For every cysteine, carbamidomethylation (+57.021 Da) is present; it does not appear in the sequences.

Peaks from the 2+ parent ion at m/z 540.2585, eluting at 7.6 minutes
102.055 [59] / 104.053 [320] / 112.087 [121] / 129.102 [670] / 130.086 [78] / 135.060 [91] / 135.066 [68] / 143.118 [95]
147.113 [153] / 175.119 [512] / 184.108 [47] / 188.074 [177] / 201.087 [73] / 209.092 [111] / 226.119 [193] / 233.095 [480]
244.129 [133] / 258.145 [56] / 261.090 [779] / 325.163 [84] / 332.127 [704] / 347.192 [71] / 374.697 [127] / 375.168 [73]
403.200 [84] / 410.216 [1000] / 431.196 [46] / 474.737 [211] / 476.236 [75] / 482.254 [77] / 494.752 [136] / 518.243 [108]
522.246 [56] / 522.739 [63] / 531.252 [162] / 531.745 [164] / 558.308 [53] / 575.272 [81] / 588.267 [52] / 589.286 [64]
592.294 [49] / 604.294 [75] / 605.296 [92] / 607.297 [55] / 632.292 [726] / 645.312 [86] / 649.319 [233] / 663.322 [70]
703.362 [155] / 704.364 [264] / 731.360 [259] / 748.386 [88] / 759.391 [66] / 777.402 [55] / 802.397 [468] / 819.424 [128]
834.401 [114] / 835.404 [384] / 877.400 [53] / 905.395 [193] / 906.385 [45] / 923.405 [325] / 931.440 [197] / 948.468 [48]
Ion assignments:
- 102.055: E immonium
- 104.053: M immonium
- 112.087: R-NH3 immonium
- 175.119: y_1
- 201.087: int(EA)
- 233.095: a_2
- 261.090: b_2
- 325.163: y_5^2+
- 332.127: b_3
- 374.697: y_6^2+
- 403.200: a_4
- 410.216: y_7^2+
- 431.196: b_4
- 474.737: y_8^2+
- 531.252: precursor-H2O^2+
- 531.745: precursor-NH3^2+
- 575.272: y_4-NH3
- 592.294: y_4
- 632.292: y_5-NH3
- 649.319: y_5
- 731.360: y_6-NH3
- 748.386: y_6
- 802.397: y_7-NH3
- 819.424: y_7
- 877.400: a_8
- 905.395: b_8
- 931.440: y_8-NH3
- 948.468: y_8
Best hit: MEAVGCTRR, 99%
Modifications: only the fixed ones
Formula: C41H74N16O14S2
Error: +1.2 ppm
Cleavages seen: 6 of 8
From protein: Obscurin (OBSCN, Q5VST9)
Order taken from the database: C6-R8

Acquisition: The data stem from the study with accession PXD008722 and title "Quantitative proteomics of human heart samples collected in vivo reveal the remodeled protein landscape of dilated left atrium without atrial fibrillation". The sample under study is from Homo sapiens. Conditions of this sample: material: right atrium biopsy; clinical group: mitral valve regurgitation; fraction: 5. For digestion, trypsin was used. The instrument was Q Exactive, and the fragmentation method was HCD.